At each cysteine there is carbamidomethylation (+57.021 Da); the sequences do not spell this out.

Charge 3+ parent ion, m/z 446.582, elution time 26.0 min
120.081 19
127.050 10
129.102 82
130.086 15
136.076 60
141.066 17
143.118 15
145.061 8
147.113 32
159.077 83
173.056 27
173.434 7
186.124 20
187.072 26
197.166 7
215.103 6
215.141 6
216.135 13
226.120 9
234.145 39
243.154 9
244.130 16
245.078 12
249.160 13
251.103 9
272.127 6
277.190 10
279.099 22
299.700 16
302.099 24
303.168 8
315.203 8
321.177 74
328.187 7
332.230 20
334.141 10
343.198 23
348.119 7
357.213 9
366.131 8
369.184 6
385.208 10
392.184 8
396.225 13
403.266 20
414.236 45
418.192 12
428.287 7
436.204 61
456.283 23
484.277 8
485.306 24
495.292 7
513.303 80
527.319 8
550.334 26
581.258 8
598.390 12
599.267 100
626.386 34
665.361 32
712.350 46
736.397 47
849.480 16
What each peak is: 147.11: y_1 +K; 234.15: y_2 +S; 321.18: y_3 +S; 436.20: y_4 +D; 599.27: y_5 +Y; 712.35: y_6 +I; 414.24: b_4; 513.30: b_5 +V; 626.39: b_6 +I; 129.10: y_1-H2O; 130.09: y_1-NH3; 216.14: y_2-H2O; 303.17: y_3-H2O; 418.19: y_4-H2O; 581.26: y_5-H2O; 396.23: b_4-H2O; 495.29: b_5-H2O; 143.12: a_2; 485.31: a_5; 598.39: a_6; 215.10: internal DV; 244.13: internal KD; 251.10: internal YD-CO; 279.10: internal YD; 328.19: internal DVI; 343.20: internal KDV; 348.12: internal YDS-H2O; 357.21: internal IKD; 366.13: internal YDS; 392.18: internal IYD; 456.28: internal IKDV; 136.08: Imm-Y
Possible identities:
#1 GIKDVIIYDSSK - very high, 99%
Mods: none; Calculated monoisotopic mass: 1336.7238 Da; Bond coverage: 8 of 11; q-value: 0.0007; Species: Fusobacterium nucleatum; Precursor neutral mass: 1336.724 Da; Order taken from the database: G1-D4
Probably co-isolated: DAGDELADFAGKK (3+), giving 187.07: b_2; 332.23: y_3; 403.27: y_4; 550.33: y_5; 665.36: y_6; 736.40: y_7; 849.48: y_8

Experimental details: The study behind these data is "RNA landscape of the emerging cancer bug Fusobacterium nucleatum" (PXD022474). Sample species: Fusobacterium nucleatum subsp. nucleatum ATCC 23726. Experimental condition: strain: ATCC 23726. Proteolysis: trypsin. Mass spectrometer Orbitrap Fusion, fragmentation HCD.